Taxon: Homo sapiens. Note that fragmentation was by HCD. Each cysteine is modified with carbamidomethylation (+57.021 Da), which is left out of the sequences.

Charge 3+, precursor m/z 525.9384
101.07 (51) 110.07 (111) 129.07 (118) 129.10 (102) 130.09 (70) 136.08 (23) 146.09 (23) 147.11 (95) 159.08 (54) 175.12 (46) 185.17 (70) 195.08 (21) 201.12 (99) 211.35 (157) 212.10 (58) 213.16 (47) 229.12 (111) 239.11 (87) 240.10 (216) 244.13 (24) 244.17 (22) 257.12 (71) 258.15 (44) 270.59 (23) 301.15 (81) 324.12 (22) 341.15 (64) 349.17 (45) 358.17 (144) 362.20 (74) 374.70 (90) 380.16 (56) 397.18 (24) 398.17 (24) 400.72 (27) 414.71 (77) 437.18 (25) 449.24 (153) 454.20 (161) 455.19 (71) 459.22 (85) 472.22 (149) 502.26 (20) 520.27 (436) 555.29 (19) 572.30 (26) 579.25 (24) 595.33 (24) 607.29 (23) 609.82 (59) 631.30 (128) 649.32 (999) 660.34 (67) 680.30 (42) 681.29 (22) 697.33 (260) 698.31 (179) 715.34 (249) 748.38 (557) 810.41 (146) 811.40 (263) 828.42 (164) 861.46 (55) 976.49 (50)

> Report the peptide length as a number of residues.
It contains 14 residues.

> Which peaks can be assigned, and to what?
147.11	y1 +K
362.20	y3 +SQ
449.24	y4 +S
520.27	y5 +A
649.32	y6 +E
748.38	y7 +V
374.70	y7(2+)
861.46	y8 +I
976.49	y9 +D
715.34	b6
358.17	b6(2+)
828.42	b7 +I
414.71	b7(2+)
129.10	y1-H2O
130.09	y1-NH3
258.15	y2-NH3
502.26	y5-H2O
631.30	y6-H2O
697.33	b6-H2O
698.31	b6-NH3
349.17	b6-H2O(2+)
810.41	b7-H2O
811.40	b7-NH3
555.29	b10-H2O(2+)
159.08	AS internal
185.17	IV-CO internal
201.12	DI-CO internal
213.16	IV internal
229.12	DI internal
244.13	KD internal
101.07	immonium Q

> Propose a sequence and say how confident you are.
1. [Carbamyl]-SQGRKDIVEASSQK, 90%